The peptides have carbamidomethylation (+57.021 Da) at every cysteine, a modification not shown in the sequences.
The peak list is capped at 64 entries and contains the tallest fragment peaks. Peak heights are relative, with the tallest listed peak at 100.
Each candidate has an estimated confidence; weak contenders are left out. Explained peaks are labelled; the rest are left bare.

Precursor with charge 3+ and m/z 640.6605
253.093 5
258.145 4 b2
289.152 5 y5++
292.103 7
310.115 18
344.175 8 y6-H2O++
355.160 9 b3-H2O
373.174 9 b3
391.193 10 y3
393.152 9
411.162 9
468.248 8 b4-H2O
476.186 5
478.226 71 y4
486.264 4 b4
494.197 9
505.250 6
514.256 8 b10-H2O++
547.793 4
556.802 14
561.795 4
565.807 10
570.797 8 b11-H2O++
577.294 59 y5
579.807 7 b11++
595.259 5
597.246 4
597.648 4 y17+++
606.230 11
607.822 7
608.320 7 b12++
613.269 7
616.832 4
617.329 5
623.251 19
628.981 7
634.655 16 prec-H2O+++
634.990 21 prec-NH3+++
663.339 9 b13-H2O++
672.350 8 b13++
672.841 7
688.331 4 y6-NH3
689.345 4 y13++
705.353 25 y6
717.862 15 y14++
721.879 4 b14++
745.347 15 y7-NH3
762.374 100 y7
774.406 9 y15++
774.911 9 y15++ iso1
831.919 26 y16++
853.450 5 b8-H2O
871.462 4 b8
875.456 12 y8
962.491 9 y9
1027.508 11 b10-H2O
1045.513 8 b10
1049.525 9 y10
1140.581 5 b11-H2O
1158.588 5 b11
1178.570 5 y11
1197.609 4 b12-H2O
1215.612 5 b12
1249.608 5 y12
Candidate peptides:
1. EKDLGKAESSLGQVSSER (99%)
PTMs: none
Mass error: +0.0 ppm

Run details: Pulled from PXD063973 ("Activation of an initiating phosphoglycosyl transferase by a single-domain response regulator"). Biological source: Myxococcus xanthus DK 1622. Cells grown exponentially in 1% CTT broth; whole-cell SLS lysis, trypsin digest and DIA, or biotin labelling, streptavidin pull-down and on-bead digest with DDA; nanoLC C18, Orbitrap Exploris 480, HCD. Recorded for this sample: strain: DK1622 background; material: cells. Cleaved with trypsin. Recorded with HCD fragmentation (instrument: Orbitrap Exploris 480).